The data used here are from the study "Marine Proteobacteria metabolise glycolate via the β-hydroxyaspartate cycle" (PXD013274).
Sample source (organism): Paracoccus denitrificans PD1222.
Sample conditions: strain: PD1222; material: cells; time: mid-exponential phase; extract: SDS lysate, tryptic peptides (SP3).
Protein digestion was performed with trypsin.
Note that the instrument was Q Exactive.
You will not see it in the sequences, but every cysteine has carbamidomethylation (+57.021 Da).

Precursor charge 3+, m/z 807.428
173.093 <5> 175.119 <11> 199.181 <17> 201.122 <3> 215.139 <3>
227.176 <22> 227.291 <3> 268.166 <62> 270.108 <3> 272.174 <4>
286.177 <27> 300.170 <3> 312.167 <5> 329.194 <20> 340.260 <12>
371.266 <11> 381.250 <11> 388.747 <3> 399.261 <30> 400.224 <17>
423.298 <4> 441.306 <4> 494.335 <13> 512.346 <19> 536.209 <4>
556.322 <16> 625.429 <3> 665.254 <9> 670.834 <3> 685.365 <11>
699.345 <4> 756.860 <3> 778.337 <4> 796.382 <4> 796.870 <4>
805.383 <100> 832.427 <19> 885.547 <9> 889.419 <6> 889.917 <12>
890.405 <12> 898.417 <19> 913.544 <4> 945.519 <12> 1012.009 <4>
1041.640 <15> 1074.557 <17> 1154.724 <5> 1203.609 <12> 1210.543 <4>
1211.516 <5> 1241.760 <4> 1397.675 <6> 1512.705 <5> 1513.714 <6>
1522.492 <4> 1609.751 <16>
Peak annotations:
y1 +R	175.12
y3 +PG	329.19
y6 +GVA	556.32
y7 +E	685.37
y8 +F	832.43
y9 +I	945.52
y10 +E	1074.56
y11 +E	1203.61
y12^2+ +H	670.83
y13 +G	1397.68
y13^2+	699.35
y14 +D	1512.71
y14^2+	756.86
y15 +P	1609.75
y15^2+	805.38
y16^2+ +W	898.42
b2 +AT	173.09
b3 +L	286.18
b4 +I	399.26
b5 +L	512.35
b6 +L	625.43
y3-NH3	312.17
y15-H2O^2+	796.38
y15-NH3^2+	796.87
y16-H2O^2+	889.42
y16-NH3^2+	889.92
b3-H2O	268.17
b4-H2O	381.25
b5-H2O	494.34
a4	371.27
internal-LI-CO	199.18
internal-TL	215.14
internal-LI	227.18
internal-PDG	270.11
internal-LW-CO	272.17
internal-LW	300.17
internal-LIL	340.26
internal-TLIL	441.31
internal-PDGHE	536.21
internal-PDGHEE	665.25
y14 M+1	1513.71
Leading candidate: ATLILLWPDGHEEIFEGVAPGR (0.99)
Molecular formula: C112H170N28O32
Calculated mass: 2419.2536 Da
Explained intensity: 85%
Bond coverage: 17 of 21